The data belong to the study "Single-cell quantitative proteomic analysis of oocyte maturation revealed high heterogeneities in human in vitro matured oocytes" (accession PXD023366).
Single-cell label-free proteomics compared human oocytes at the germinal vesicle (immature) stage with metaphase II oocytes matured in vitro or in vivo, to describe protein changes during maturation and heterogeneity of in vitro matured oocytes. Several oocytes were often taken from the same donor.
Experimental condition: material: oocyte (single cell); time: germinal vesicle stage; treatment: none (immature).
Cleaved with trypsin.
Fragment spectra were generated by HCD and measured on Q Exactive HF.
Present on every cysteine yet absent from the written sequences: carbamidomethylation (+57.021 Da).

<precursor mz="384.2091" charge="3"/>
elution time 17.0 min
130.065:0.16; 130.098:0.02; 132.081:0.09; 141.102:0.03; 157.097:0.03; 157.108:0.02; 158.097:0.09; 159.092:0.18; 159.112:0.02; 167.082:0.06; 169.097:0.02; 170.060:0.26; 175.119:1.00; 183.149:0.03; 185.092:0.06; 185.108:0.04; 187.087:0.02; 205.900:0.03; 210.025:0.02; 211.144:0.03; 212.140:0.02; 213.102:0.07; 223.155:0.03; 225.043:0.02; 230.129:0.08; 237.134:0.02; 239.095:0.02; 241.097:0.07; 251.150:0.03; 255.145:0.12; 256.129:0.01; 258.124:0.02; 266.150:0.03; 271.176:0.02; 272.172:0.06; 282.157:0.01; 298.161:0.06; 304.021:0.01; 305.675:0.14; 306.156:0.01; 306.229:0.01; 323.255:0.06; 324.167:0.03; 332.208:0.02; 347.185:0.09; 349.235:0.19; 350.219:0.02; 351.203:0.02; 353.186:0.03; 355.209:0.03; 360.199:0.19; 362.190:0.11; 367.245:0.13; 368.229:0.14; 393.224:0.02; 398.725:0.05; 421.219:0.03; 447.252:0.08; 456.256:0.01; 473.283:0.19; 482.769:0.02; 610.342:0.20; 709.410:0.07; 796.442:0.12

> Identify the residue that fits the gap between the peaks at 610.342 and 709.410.
The gap comes to 99.068. The residue that fits is valine (V), residue mass 99.068.

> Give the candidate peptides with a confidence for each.
WAPSVHIGQR
Match confidence: confident, 99%
Competing matches: none

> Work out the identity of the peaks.
141.102 is internal-AP-28; 157.097 is internal-PS-28; 157.108 is y1-18; 159.092 is W immonium; 167.082 is internal-PS-18; 169.097 is internal-AP; 175.119 is y1; 185.092 is internal-PS; 223.155 is internal-HI-28; 230.129 is a2; 237.134 is internal-VH; 251.150 is internal-HI; 256.129 is internal-APS; 258.124 is b2; 305.675 is y5^2+; 306.156 is internal-SVH-18; 324.167 is internal-SVH; 350.219 is internal-VHI; 355.209 is y6^2+; 360.199 is y3; 398.725 is y7^2+; 421.219 is internal-PSVH; 447.252 is y8^2+; 456.256 is y4-17; 473.283 is y4; 482.769 is y9^2+; 610.342 is y5; 709.410 is y6; 796.442 is y7

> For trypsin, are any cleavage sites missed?
The peptide contains none.